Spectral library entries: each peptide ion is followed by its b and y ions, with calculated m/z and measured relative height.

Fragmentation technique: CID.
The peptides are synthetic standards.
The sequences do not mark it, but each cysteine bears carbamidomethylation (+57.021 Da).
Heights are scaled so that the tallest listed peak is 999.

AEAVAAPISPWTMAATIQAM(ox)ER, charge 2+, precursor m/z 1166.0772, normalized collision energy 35
371.1925; 30 "b4"
442.2296; 50 "b5"
451.1969; 40 "y3"
513.2667; 170 "b6"
522.2341; 50 "y4"
610.3195; 50 "b7"
619.7970; 20 "y11++"
650.2927; 310 "y5"
712.8367; 40 "y12++"
723.4036; 90 "b8"
761.3630; 50 "y13++"
763.3767; 190 "y6"
804.8791; 40 "y14++"
810.4356; 100 "b9"
861.4211; 30 "y15++"
864.4244; 270 "y7"
907.4883; 80 "b10"
909.9475; 689 "y16++"
935.4615; 350 "y8"
945.4661; 370 "y17++"
980.9846; 250 "y18++"
1006.4986; 290 "y9"
1030.5188; 40 "y19++"
1066.0374; 100 "y20++"
1093.5676; 210 "b11"
1130.5587; 110 "y21++"
1137.5391; 170 "y10"
1194.6154; 40 "b12"
1238.5868; 150 "y11"
1325.6559; 80 "b13"
1396.6930; 120 "b14"
1424.6661; 30 "y12"
1467.7301; 140 "b15"
1521.7189; 709 "y13"
1568.7777; 50 "b16"
1608.7509; 450 "y14"
1681.8618; 110 "b17"
1721.8350; 30 "y15"
1809.9204; 50 "b18"
1818.8877; 999 "y16"
1889.9248; 110 "y17"
1960.9619; 20 "y18"

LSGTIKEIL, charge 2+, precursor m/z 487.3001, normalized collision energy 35
201.1234; 190 "b2"
245.1860; 70 "y2"
258.1448; 10 "b3"
359.1925; 110 "b4"
365.2107; 30 "b7++"
374.2286; 20 "y3"
387.2420; 20 "y7++"
421.7527; 390 "b8++"
430.7580; 50 "y8++"
472.2766; 150 "b5"
502.3235; 120 "y4"
600.3715; 30 "b6"
615.4076; 200 "y5"
716.4553; 40 "y6"
729.4141; 240 "b7"
773.4767; 509 "y7"
842.4982; 999 "b8"
860.5088; 140 "y8"

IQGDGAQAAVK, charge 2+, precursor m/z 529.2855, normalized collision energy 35
242.1499; 210 "b2"
299.1714; 30 "b3"
317.2183; 10 "y3"
388.2554; 20 "y4"
414.1983; 30 "b4"
472.7434; 150 "y10++"
516.3140; 20 "y5"
587.3511; 20 "y6"
644.3726; 50 "y7"
759.3995; 50 "y8"
816.4210; 999 "y9"
911.4581; 30 "b10"

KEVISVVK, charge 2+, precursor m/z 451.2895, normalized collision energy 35
147.1128; 75 "y1"
246.1812; 100 "y2"
258.1448; 25 "b2"
357.2133; 50 "b3"
378.2367; 50 "b7++"
432.2816; 125 "y4"
470.2973; 25 "b4"
545.3657; 150 "y5"
644.4341; 575 "y6"
656.3978; 125 "b6"
755.4662; 250 "b7"
773.4767; 999 "y7"

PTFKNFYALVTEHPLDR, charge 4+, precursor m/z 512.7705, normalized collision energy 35
175.1190; 70 "y1"
199.1077; 70 "b2"
213.1187; 30 "y5+++"
250.6450; 120 "y4++"
290.1459; 20 "y2"
294.6606; 10 "b5++"
319.1745; 130 "y5++"
322.8383; 20 "y8+++"
346.1761; 20 "b3"
360.5330; 30 "y9+++"
368.1949; 60 "b6++"
383.6957; 60 "y6++"
384.2120; 50 "y10+++"
403.2299; 60 "y3"
434.2196; 529 "y7++"
438.5665; 60 "y11+++"
449.7265; 270 "b7++"
474.2711; 120 "b4"
483.7538; 999 "y8++"
485.2451; 290 "b8++"
487.5893; 70 "y12+++"
500.2827; 559 "y4"
525.6036; 20 "y13+++"
540.2958; 340 "y9++"
541.7871; 140 "b9++"
568.3019; 100 "y14+++"
575.8144; 649 "y10++"
586.9786; 10 "b15+++"
588.3140; 30 "b5"
591.3213; 70 "b10++"
617.3247; 589 "y15+++"
625.3210; 70 "b16+++"
637.3416; 180 "y5"
641.8452; 20 "b11++"
651.0073; 699 "y16+++"
657.3461; 270 "y11++"
706.3665; 20 "b12++"
730.8802; 80 "y12++"
735.3824; 70 "b6"
766.3842; 70 "y6"
774.8959; 100 "b13++"
787.9017; 80 "y13++"
823.4223; 20 "b14++"
851.9492; 10 "y14++"
867.4319; 120 "y7"
898.4457; 50 "b7"
937.4778; 10 "b16++"
966.5003; 20 "y8"
969.4828; 80 "b8"
1082.5669; 20 "b9"

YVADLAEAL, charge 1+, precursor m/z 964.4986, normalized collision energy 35
403.2187; 20 "y4"
449.2031; 30 "b4"
516.3028; 40 "y5"
562.2871; 80 "b5"
631.3297; 80 "y6"
633.3243; 160 "b6"
702.3668; 120 "y7"
762.3668; 490 "b7"
801.4352; 10 "y8"
833.4039; 999 "b8"

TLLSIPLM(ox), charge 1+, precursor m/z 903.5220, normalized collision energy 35
279.1373; 20 "y2"
376.1901; 999 "y3"
489.2741; 40 "y4"
528.3392; 40 "b5"
576.3062; 30 "y5"
689.3902; 40 "y6"
738.4760; 20 "b7"

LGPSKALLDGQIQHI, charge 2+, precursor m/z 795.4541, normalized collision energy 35
269.1608; 170 "y2"
355.1976; 30 "b4"
397.2194; 60 "y3"
483.2926; 100 "b5"
510.3035; 100 "y4"
540.8060; 20 "b11++"
554.3297; 150 "b6"
597.3481; 20 "b12++"
618.3589; 60 "y11++"
638.3621; 60 "y5"
661.3774; 50 "b13++"
661.8750; 50 "y12++"
667.4138; 350 "b7"
695.3835; 999 "y6"
710.4014; 519 "y13++"
729.9068; 919 "b14++"
738.9121; 559 "y14++"
780.4978; 420 "b8"
810.4105; 410 "y7"
895.5247; 799 "b9"
923.4945; 480 "y8"
952.5462; 60 "b10"
1036.5786; 380 "y9"
1080.6047; 180 "b11"
1107.6157; 609 "y10"
1193.6888; 280 "b12"
1235.7107; 80 "y11"
1321.7474; 430 "b13"
1322.7427; 210 "y12"